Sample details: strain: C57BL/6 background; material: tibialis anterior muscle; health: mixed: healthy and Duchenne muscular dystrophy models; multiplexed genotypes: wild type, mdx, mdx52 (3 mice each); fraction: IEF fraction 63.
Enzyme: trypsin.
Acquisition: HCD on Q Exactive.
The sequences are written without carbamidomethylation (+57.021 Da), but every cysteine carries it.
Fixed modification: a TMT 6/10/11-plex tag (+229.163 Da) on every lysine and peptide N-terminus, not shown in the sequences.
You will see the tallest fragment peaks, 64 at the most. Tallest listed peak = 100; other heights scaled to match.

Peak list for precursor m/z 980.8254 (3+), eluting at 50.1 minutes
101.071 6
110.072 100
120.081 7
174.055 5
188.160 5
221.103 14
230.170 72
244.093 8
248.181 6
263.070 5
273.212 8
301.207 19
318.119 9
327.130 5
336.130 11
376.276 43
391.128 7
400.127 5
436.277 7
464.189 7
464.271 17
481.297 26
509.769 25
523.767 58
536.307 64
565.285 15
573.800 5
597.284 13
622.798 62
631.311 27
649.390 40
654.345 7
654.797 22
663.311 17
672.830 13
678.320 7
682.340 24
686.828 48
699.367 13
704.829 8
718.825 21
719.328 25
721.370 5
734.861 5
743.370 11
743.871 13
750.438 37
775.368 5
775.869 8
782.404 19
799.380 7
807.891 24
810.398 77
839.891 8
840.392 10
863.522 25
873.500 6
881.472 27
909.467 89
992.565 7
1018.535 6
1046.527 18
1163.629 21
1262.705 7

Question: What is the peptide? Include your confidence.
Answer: AYW(+31.99)QVHM(+15.99)DQLEVGNELTLCK
Probability correct: 0.90
Also possible: none close

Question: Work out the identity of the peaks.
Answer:
  376.276 y1
  536.307 y2
  649.390 y3
  750.438 y4
  863.522 y5
  992.565 y6
  1163.629 y8
  1262.705 y9
  301.207 b1
  464.271 b2
  682.340 b3
  810.398 b4
  909.467 b5
  1046.527 b6
  523.767 b6^2+
  597.284 b7^2+
  654.797 b8^2+
  718.825 b9^2+
  775.368 b10^2+
  839.891 b11^2+
  573.800 y8-NH3^2+
  273.212 a1
  436.277 a2
  654.345 a3
  782.404 a4
  881.472 a5
  1018.535 a6
  244.093 internal DQ
  263.070 internal M(+15.99)D
  391.128 internal M(+15.99)DQ
  400.127 internal HM(+15.99)D
  101.071 imm Q
  110.072 imm H
  230.170 tag ion
  719.328 b9^2+ M+1
  775.869 b10^2+ M+1
  840.392 b11^2+ M+1

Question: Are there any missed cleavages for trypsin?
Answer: Missed cleavages: none.

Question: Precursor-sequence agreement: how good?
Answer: Since the calculated m/z is 980.8260, the error works out to -0.7 ppm.

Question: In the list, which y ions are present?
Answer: y1, y2, y3, y4, y5, y6, y8 and y9.

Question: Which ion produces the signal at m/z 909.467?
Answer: Ion: b5. m/z: 909.467. Corresponds to the first 5 residues (AYWQV), charge 1+.